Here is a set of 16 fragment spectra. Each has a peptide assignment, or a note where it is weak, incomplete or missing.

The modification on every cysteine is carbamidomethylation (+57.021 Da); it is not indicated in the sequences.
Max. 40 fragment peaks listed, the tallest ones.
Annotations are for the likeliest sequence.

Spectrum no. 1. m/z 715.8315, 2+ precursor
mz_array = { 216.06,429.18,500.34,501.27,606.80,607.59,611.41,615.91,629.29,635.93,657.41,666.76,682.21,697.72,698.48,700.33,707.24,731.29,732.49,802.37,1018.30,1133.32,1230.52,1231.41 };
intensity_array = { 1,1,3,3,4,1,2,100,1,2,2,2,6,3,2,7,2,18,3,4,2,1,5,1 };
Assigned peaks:
731.29  y6
802.37  y7 +A
1230.52  y11
615.91  y11(2+)
500.34  b5
629.29  b6 +E
700.33  b7 +A
606.80  y11-18(2+)
682.21  b7-18
1231.41  y11 M+1
Best candidate: TVPDSEAPPGW(+3.99)DR, probability 0.80 / another sequence or form, probability 0.20

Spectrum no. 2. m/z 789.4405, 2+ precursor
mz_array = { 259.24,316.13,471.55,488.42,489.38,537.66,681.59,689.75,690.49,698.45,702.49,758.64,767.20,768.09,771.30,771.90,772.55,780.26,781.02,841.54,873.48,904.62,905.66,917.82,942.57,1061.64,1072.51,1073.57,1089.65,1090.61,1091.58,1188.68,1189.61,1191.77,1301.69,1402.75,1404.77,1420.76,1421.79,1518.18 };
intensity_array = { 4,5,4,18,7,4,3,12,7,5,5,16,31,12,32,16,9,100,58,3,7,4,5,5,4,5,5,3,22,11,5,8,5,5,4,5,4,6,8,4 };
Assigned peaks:
488.42  y4
904.62  y8
1191.77  y11 +SSL
1420.76  y13 +TQ
873.48  b8
1089.65  b10 +SE
1188.68  b11 +V
259.24  y2-17
942.57  b9-18
1072.51  b10-17
1061.64  a10
780.26  p-18(2+)
489.38  y4 M+1
1073.57  b10-17 M+1
1090.61  b10 M+1
1189.61  b11 M+1
Best candidate: RTQSSLTVSEVLTR isolated at M+1, probability 0.99

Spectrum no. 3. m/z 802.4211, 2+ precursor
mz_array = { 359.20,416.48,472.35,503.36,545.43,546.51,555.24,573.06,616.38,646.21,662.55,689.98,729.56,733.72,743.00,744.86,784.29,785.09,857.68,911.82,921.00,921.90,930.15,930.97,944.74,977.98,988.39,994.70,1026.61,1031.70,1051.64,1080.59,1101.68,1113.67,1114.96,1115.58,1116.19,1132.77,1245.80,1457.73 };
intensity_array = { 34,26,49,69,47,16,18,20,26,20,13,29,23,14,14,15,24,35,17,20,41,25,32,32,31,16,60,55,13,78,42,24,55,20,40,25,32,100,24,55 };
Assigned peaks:
503.36  y4
616.38  y5 +L
729.56  y6 +I
857.68  y7 +Q
944.74  y8 +S
1031.70  y9 +S
1132.77  y10 +T
1245.80  y11 +I
359.20  b3 +(+26.02)-M(+15.99)AN
472.35  b4 +I
1101.68  b10
1457.73  b13 +DQL
555.24  b5-18
Best candidate: (+26.02)-M(+15.99)ANITSSQILDQLK, probability 0.90

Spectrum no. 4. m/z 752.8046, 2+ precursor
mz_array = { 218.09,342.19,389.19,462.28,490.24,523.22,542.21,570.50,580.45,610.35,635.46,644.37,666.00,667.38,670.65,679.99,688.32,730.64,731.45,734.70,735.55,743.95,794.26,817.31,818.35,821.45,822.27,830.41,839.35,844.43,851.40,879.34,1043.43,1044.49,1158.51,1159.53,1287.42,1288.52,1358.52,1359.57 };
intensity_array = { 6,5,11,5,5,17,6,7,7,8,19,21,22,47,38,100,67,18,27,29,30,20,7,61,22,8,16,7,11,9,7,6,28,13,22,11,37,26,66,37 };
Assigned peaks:
218.09  y2 +AQ
462.28  y4 +DE
688.32  y6 +PE
817.31  b6
1043.43  b8 +PE
1158.51  b9 +D
1287.42  b10 +E
644.37  b10(2+)
1358.52  b11 +A
679.99  b11(2+)
830.41  y7-18
542.21  a4
743.95  p-18(2+)
818.35  b6 M+1
1044.49  b8 M+1
1159.53  b9 M+1
1288.52  b10 M+1
1359.57  b11 M+1
Best candidate: LTW(+31.99)HSCPEDEAQ, probability 0.85 / another sequence or form, probability 0.15

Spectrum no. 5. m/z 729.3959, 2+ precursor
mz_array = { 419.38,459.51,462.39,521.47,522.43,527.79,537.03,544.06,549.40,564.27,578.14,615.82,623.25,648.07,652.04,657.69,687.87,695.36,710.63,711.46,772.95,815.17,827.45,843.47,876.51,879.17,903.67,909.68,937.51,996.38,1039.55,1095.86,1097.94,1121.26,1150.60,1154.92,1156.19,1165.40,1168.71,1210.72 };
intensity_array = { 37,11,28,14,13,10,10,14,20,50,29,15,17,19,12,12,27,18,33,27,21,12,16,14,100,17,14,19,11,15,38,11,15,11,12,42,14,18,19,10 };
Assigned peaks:
462.39  y4
549.40  y5 +S
876.51  y8 +IDV
695.36  b6
909.68  b8 +DV
1168.71  b11 +STA
564.27  b5-18
1150.60  b11-18
Best candidate: (+26.02)-LLETVIDVSTADR, probability 0.85 / another sequence or form, probability 0.15

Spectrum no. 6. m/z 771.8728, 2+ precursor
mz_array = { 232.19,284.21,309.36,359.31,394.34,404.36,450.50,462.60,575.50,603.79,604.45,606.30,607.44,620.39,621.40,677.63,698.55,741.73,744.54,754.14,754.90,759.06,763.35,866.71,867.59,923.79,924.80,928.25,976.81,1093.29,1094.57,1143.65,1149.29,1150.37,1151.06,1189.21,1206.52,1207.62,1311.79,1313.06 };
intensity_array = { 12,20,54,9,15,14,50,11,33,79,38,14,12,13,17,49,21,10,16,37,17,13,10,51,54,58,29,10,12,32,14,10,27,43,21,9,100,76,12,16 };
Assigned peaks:
232.19  y2 +GR
450.50  y4 +FA
606.30  y6 +GV
866.71  y8 +PY
923.79  y9 +G
462.60  y9(2+)
575.50  y11(2+) +PE
1206.52  y12 +G
603.79  y12(2+)
394.34  b3 +(+26.02)-FYG
620.39  b5 +PE
677.63  b6 +G
1311.79  b12
309.36  a2
763.35  p-18(2+)
924.80  y9 M+1
1207.62  y12 M+1
Best candidate: (+26.02)-FYGPEGPYGVFAGR, probability 0.65 / another sequence or form, probability 0.35

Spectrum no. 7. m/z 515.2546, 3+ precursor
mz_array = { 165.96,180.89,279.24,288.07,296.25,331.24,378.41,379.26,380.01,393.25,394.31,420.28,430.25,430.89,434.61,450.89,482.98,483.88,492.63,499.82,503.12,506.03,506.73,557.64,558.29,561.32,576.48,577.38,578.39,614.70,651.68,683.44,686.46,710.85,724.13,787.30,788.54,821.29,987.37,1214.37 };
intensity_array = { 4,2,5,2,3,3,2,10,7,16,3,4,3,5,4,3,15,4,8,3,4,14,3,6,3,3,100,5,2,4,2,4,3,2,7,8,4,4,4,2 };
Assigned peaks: -
Best candidate: unknown

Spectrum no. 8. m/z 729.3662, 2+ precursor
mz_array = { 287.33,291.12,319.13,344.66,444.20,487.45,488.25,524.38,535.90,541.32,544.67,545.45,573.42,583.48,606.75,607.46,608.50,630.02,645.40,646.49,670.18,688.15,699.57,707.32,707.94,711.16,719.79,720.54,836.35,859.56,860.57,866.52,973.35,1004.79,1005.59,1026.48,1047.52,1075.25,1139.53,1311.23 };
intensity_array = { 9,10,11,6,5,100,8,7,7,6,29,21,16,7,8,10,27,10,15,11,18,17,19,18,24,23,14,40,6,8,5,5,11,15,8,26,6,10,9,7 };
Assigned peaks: -
Best candidate: not identified

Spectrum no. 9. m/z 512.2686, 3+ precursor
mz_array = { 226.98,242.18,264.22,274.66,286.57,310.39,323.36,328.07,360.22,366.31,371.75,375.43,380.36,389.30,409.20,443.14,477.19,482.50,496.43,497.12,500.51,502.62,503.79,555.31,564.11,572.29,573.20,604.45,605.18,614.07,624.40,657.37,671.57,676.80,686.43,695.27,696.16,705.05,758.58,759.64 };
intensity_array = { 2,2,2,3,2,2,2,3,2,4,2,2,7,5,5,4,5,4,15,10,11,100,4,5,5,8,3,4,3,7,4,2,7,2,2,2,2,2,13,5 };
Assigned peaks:
409.20  y3 +VYK
572.29  y4 +Y
758.58  y6 +SV
389.30  b6(2+)
242.18  a2
573.20  y4 M+1
759.64  y6 M+1
Best candidate: (+26.02)-SRKESYSVYVYK, probability 0.70 / another sequence or form, probability 0.30

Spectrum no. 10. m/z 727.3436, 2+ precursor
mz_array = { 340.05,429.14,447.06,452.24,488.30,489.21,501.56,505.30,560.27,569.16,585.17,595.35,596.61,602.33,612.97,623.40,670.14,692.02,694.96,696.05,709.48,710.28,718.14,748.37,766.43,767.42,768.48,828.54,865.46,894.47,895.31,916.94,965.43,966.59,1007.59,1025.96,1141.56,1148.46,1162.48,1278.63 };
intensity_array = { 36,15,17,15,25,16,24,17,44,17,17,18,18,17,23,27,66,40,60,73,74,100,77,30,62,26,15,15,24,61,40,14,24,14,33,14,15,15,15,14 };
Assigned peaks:
766.43  y6
894.47  y7 +K
1007.59  y8 +L
569.16  y9(2+) +E
670.14  y11(2+) +SD
447.06  b4
560.27  b5 +L
965.43  b8 +KSW(+3.99)
429.14  b4-18
718.14  p-18(2+)
767.42  y6 M+1
895.31  y7 M+1
966.59  b8 M+1
Best candidate: DSDELKSW(+3.99)VNEK, probability 0.90

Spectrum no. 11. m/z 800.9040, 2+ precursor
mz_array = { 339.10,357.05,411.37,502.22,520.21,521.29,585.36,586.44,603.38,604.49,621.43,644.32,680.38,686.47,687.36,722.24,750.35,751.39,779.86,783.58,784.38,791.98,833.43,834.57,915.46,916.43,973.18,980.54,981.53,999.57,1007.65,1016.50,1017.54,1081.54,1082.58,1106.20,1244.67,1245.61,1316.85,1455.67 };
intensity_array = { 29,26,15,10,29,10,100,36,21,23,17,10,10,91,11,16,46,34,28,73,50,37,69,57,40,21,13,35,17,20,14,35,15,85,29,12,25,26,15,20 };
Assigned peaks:
585.36  y5
686.47  y6 +T
833.43  y7 +F
980.54  y8 +F
1081.54  y9 +T
1244.67  y10 +Y
357.05  b4
520.21  b5 +Y
621.43  b6 +T
915.46  b8 +FF
1016.50  b9 +T
1455.67  y13-18
339.10  b4-18
502.22  b5-18
603.38  b6-18
750.35  b7-18
791.98  p-18(2+)
521.29  b5 M+1
586.44  y5 M+1
687.36  y6 M+1
916.43  b8 M+1
981.53  y8 M+1
1017.54  b9 M+1
1082.58  y9 M+1
Best candidate: (+26.02)-TGTAYTFFTPNNIK, probability 0.35 / another sequence or form, probability 0.65

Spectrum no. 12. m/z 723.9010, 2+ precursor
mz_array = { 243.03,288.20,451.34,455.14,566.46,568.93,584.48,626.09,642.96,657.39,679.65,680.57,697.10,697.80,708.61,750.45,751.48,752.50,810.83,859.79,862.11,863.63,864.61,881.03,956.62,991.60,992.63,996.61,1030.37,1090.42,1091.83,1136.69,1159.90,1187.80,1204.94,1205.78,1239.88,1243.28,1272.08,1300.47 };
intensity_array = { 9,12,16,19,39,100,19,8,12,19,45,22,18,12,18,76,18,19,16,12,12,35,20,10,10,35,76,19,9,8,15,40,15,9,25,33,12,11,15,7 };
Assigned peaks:
288.20  y2 +LR
451.34  y3 +Y
566.46  y4 +D
679.65  y5 +L
750.45  y6 +A
863.63  y7 +I
992.63  y8 +Q(+0.98)
1091.83  y9 +V
1205.78  y10 +N
455.14  b4
584.48  b5 +Q(+0.98)
996.61  b9
1159.90  b10 +Y
1187.80  y10-18
Best candidate: LQNVQ(+0.98)IALDYLR, probability 0.70 / LQ(+0.98)NVQIALDYLR, probability 0.20 / LQN(+0.98)VQIALDYLR, probability 0.10

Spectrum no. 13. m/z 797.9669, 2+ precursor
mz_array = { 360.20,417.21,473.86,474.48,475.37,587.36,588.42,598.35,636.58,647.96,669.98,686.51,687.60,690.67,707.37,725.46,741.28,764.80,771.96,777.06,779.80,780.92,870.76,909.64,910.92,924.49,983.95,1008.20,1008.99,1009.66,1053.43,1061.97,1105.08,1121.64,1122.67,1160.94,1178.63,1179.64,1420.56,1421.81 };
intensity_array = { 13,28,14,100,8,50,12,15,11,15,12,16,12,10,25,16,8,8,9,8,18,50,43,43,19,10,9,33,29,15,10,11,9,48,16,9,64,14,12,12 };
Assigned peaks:
360.20  y4
417.21  y5 +G
474.48  y6 +G
587.36  y7 +L
686.51  y8 +V
870.76  y10 +AL
725.46  b7
909.64  b9 +AL
1121.64  b11 +VL
1178.63  b12 +G
669.98  y15-18(2+)
707.37  b7-18
475.37  y6 M+1
588.42  y7 M+1
1122.67  b11 M+1
1179.64  b12 M+1
Best candidate: (+26.02)-VLTGNTIALVLGGGGAR, probability 0.85 / another sequence or form, probability 0.15

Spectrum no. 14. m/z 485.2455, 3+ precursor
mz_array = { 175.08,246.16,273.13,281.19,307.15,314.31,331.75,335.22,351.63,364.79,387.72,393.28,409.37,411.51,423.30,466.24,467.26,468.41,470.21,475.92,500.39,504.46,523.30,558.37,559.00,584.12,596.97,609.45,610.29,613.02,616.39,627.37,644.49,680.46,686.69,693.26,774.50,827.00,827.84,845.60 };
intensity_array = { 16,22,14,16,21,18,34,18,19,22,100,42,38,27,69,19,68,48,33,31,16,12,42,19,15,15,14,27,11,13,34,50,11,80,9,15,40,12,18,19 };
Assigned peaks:
409.37  y3 +FSR
627.37  y4 +W(+31.99)
314.31  y4(2+)
774.50  y5 +F
845.60  y6 +A
423.30  y6(2+)
609.45  b6
680.46  b7 +A
523.30  b9(2+) +FW(+31.99)
596.97  b10(2+) +F
331.75  b7-18(2+)
610.29  b6 M+1
Best candidate: SGHTLLAFW(+31.99)FSR, probability 0.90

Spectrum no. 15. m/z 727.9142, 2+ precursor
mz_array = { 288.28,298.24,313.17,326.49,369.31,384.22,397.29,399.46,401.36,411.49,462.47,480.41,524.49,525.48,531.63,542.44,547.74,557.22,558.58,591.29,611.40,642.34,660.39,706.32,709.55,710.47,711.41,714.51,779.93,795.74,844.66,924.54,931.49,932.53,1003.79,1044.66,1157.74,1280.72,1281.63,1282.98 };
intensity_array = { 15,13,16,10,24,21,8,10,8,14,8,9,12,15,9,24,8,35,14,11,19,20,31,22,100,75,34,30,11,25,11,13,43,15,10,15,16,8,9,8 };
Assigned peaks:
288.28  y2 +IR
660.39  y5 +ENE
844.66  y7 +LA
931.49  y8 +S
1044.66  y9 +L
1157.74  y10 +I
298.24  b3 +(+26.02)-SLA
411.49  b4 +I
524.49  b5 +L
611.40  b6 +S
924.54  b9 +LAE
1280.72  b12 +NEI
642.34  y5-18
932.53  y8 M+1
Best candidate: (+26.02)-SLAILSLAENEIR, probability 0.90

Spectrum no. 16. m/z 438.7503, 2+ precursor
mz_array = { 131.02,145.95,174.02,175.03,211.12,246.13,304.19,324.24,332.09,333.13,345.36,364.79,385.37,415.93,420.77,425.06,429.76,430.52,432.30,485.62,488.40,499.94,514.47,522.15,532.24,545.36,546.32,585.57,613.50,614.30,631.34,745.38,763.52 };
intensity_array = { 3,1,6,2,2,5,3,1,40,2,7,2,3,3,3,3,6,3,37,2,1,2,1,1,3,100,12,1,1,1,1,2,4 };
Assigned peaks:
246.13  y2 +AR
345.36  y3 +V
432.30  y4 +S
545.36  y5 +I
763.52  y6 +W(+31.99)
332.09  b2 +LW(+31.99)
532.24  b4 +IS
304.19  a2
429.76  p-18(2+)
546.32  y5 M+1
Best candidate: LW(+31.99)ISVAR, probability 0.90

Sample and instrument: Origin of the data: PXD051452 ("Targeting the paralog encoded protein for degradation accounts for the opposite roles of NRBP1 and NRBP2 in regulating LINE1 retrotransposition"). Species sampled: Homo sapiens. The proteins were cleaved with trypsin. The fragment scans are low resolution (about ±0.5 m/z).